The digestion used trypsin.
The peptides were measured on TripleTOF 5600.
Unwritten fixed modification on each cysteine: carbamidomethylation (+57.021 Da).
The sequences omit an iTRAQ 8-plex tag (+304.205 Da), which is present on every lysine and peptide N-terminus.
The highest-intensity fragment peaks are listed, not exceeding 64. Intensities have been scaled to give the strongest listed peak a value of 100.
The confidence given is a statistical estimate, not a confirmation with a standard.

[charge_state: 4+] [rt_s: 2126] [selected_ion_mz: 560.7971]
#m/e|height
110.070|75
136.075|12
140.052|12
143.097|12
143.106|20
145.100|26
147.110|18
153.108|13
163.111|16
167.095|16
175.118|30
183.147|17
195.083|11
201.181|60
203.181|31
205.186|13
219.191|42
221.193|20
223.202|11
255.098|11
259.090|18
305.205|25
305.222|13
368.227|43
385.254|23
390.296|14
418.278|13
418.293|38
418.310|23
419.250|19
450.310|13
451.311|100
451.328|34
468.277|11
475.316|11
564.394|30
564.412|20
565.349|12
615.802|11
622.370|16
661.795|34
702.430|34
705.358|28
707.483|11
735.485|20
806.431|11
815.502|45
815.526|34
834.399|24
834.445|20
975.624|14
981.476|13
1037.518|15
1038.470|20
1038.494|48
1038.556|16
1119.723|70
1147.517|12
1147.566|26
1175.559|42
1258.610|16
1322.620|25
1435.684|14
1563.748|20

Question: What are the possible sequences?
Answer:
#1 LGDDEFGHM[Oxidation]LAGILK	near certain, 99%

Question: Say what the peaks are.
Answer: y_1 = 451.311; y_2 = 564.394; b_1 = 418.293; b_2 = 475.316; b_4 = 705.358; b_5 = 834.399; b_6 = 981.476; b_7 = 1038.494; b_8 = 1175.559; b_9 = 1322.620; b_9^2 = 661.795; b_10 = 1435.684; b_12 = 1563.748; a_1 = 390.296; a_8 = 1147.566; immonium H = 110.070

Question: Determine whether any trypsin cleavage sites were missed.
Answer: None present.

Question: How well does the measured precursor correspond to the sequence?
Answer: Theoretical m/z 560.8106; mass error -24.0 ppm.

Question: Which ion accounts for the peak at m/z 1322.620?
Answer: Peak at m/z 1322.620, assigned b_9: the first 9 residues (LGDDEFGHM), charge 1+.

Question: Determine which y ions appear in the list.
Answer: y1 and y2.